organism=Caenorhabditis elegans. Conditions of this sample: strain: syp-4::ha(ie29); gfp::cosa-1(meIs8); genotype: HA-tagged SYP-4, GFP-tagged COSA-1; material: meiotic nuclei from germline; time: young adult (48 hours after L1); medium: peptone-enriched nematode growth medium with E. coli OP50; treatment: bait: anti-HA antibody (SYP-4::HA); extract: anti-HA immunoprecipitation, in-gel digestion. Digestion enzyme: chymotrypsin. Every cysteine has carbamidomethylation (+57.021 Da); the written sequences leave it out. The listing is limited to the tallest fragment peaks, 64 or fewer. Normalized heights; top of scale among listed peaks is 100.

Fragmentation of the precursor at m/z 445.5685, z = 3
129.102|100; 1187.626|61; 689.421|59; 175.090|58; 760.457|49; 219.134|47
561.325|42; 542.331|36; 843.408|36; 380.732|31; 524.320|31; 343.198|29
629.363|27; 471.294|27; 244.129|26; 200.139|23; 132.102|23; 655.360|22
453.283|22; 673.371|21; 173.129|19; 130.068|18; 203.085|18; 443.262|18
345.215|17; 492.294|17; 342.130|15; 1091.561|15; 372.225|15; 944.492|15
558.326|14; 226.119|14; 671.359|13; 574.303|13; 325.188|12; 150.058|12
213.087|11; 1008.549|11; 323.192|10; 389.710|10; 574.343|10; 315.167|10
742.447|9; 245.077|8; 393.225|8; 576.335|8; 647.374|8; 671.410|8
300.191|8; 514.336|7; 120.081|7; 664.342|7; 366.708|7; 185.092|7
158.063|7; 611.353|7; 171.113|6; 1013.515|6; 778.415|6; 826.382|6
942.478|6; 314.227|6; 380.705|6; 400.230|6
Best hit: SRGVRDGDVARF (confidence 0.90)
Mods: none; Formula: C55H91N21O18; Monoisotopic mass: 1333.6851 Da; Error: -1.1 ppm; Intensity explained: 10%; Cleavages seen: 6 of 11; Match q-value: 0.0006; Protein's organism: Caenorhabditis elegans; Neutral mass: 1333.684 Da
Ions assigned:
  120.081 imm(F)
  393.225 y3
  400.230 b4
  492.294 y4
  664.342 y6
  671.359 b6
  826.382 b8-NH3
  843.408 b8
  942.478 b9
  1013.515 b10
  1091.561 y10